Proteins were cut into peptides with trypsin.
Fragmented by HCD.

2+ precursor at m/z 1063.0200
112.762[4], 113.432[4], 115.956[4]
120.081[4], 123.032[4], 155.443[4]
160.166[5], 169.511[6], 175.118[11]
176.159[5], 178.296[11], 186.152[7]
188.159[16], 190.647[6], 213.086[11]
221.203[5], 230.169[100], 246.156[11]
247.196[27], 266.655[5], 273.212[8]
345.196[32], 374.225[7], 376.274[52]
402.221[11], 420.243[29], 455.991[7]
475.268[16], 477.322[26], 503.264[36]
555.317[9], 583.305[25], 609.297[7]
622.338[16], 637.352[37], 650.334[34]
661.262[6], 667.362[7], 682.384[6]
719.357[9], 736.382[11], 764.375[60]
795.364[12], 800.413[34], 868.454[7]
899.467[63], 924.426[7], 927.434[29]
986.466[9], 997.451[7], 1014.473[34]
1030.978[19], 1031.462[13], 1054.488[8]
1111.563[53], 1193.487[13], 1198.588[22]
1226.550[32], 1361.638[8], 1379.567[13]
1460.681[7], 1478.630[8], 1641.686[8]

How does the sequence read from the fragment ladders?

The precursor has m/z 1063.0200 and charge 2+, which gives a neutral mass of 2124.025 Da.

With water plus a proton (19.018) as the starting point, the y ladder from the C-terminus reads:
y1 376.274: +357.256 = K(+229.16)
y2 477.322: +101.048 = T
y3 637.352: +160.030 = C(+57.02)
y4 800.413: +163.061 = Y
y 1111.563: +311.150 = residues left unassigned
y 1198.588: +87.025 = S
From the last y ion to the whole peptide (MH+): 926.44 = residues left unassigned

For the b series, read from the N-terminus and start from a proton (1.007):
b1 345.196: +344.189 = D with the terminal +229.16
b2 402.221: +57.025 = G
b3 503.264: +101.043 = T
b4 650.334: +147.070 = F
b5 764.375: +114.041 = N
b6 927.434: +163.059 = Y
b7 1014.473: +87.039 = S
b9 1226.550: +212.077 = a mass that would fit D + P

The complement of y 800.413 lies 99.08 from b 1226.550: V

Partial sequence: [TMT6plex]-DGTFNYS(212.077 Da)VYC[Carbamidomethyl]TK[TMT6plex].

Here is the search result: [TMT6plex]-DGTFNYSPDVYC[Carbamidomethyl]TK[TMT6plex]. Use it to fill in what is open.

The gap of 212.077 is PD, calculated 212.080.
The peptide's calculated mass is 2124.024 Da.

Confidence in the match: confident, 99%
Labelled peaks: {"376.274": "y1", "477.322": "y2", "637.352": "y3", "800.413": "y4", "1111.563": "y7", "1198.588": "y8", "345.196": "b1", "402.221": "b2", "503.264": "b3", "650.334": "b4", "764.375": "b5", "927.434": "b6", "1014.473": "b7", "1226.550": "b9", "997.451": "b7-NH3", "374.225": "a2", "475.268": "a3", "622.338": "a4", "736.382": "a5", "213.086": "internal PD", "120.081": "immonium F", "230.169": "whole tag"}